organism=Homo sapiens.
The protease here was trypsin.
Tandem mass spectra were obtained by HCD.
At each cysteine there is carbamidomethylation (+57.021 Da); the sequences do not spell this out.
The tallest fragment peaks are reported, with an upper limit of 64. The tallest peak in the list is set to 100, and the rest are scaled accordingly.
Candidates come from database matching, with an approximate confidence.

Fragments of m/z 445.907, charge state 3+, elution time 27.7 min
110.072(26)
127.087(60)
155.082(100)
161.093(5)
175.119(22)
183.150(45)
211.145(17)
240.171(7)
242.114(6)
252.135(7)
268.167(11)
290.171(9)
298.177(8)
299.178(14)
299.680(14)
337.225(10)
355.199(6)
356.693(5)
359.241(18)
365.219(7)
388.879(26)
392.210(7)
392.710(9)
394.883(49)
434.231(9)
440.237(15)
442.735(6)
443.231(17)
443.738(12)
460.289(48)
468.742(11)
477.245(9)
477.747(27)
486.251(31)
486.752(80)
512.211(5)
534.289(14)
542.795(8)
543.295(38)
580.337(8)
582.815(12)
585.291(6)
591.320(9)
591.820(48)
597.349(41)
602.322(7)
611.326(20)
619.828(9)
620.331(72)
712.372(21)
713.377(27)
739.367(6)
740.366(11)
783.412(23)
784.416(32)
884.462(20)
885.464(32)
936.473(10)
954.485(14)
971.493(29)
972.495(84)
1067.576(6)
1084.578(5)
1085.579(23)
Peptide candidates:
1. PGPLSTAN[+0.9840]HTALR: secure, 99%
Calculated mass: 1334.6943 Da; Bond coverage: 11 of 12; From protein: Beta-1,4-galactosyltransferase 3 (B4GALT3, O60512); Location: 378-390; Precursor neutral mass: 1334.699 Da
Annotation:
- immonium H, 110.072
- a2, 127.087
- b2, 155.082
- y1, 175.119
- internal PL-CO, 183.150
- internal PL, 211.145
- b3, 252.135
- internal GPL, 268.167
- y5-H2O++, 290.171
- internal PLS, 298.177
- y5++, 299.178
- a4, 337.225
- internal GPLS, 355.199
- y6++, 356.693
- y3, 359.241
- b4, 365.219
- y7++, 392.210
- y8++, 442.735
- y4, 460.289
- y9-H2O++, 477.245
- y9++, 486.251
- y10++, 542.795
- internal PLSTAN[+0.9840], 585.291
- y11++, 591.320
- y5, 597.349
- y12++, 619.828
- y6, 712.372
- b8, 739.367
- y7, 783.412
- y8, 884.462
- y9, 971.493
- y10, 1084.578